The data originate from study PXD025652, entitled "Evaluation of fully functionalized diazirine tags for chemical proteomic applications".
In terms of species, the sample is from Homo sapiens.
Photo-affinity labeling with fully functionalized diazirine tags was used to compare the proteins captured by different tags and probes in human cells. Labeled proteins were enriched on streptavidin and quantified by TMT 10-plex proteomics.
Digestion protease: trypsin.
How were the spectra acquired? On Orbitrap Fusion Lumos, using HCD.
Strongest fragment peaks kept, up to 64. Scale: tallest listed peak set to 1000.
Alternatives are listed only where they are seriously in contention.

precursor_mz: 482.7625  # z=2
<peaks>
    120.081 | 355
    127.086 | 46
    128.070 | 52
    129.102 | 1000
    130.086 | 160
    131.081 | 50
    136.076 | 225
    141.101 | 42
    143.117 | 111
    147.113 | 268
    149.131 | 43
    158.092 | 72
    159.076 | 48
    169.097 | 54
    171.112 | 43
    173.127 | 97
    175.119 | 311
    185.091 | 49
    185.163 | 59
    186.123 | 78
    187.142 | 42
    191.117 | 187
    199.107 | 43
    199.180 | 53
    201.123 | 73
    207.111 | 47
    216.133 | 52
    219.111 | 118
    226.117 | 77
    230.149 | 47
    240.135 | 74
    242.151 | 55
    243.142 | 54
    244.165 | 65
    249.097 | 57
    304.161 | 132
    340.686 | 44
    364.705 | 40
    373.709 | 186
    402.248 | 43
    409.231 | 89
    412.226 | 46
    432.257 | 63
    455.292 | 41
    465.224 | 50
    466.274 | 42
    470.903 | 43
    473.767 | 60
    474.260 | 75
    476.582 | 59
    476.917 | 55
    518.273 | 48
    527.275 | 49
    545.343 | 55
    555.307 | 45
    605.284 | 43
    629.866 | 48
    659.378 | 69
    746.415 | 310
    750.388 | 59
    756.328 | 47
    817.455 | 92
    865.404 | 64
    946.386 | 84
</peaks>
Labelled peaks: 120.081 [imm F], 158.092 [y(1)-NH3], 175.119 [y(1)], 191.117 [a(2)], 219.111 [b(2)], 304.161 [y(2)], 364.705 [y(6)-H2O^2], 373.709 [y(6)^2], 409.231 [y(7)^2], 432.257 [y(3)], 473.767 [precursor-H2O^2], 474.260 [precursor-NH3^2], 545.343 [y(4)], 659.378 [y(5)], 746.415 [y(6)], 817.455 [y(7)]
Likeliest peptide: FASNLKER
Assignment confidence: secure
Runners-up: none found
Mods: none
Formula: C42H69N13O13
Monoisotopic mass: 963.5138 Da
Precursor mass error: -3.5 ppm
Backbone bonds with an ion: 7 of 7
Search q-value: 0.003
From protein: Bystin (BYSL, Q13895)
Position in protein: 237-244
Taxon: Homo sapiens
Residues the ladder does not order: none